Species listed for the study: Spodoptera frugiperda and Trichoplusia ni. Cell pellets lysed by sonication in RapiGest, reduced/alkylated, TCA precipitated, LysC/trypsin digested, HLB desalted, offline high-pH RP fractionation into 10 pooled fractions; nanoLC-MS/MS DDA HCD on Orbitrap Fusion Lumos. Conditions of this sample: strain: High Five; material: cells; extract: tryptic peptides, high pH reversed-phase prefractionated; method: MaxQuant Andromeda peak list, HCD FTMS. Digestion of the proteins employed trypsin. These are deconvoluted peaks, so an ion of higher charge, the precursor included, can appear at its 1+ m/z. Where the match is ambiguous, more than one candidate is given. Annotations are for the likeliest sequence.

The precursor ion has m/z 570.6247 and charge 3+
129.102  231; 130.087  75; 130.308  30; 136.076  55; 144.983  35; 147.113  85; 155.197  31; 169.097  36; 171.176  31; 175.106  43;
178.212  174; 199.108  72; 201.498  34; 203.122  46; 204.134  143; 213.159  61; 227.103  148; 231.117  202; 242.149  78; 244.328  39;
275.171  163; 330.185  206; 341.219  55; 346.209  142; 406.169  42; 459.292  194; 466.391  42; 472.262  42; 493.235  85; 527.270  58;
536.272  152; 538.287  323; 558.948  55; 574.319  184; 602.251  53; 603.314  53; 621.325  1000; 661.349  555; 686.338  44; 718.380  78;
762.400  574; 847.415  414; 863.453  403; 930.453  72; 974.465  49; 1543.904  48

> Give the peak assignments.
129.102 = y1-H2O, 130.087 = y1-NH3, 136.076 = immonium Y, 147.113 = y1, 199.108 = internal PE-CO, 204.134 = y2, 227.103 = internal PE, 275.171 = y3, 346.209 = y4, 459.292 = y5, 536.272 = y11-H2O 2+, 574.319 = y6, 603.314 = b5-H2O, 621.325 = b5, 661.349 = y7, 718.380 = b6, 762.400 = y8, 847.415 = b7, 863.453 = y9, 930.453 = b8-H2O

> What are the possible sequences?
KYTIDPETTSDLAAGK
Est. probability: 99%

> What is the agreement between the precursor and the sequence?
theoretical_mz=570.6246; error=+0.2 ppm.

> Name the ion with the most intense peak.
The peak at m/z 621.325 belongs to b5, i.e. the first 5 residues (KYTID), charge 1+.

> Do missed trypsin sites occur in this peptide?
Missed cleavages: 1; C-terminal to K1.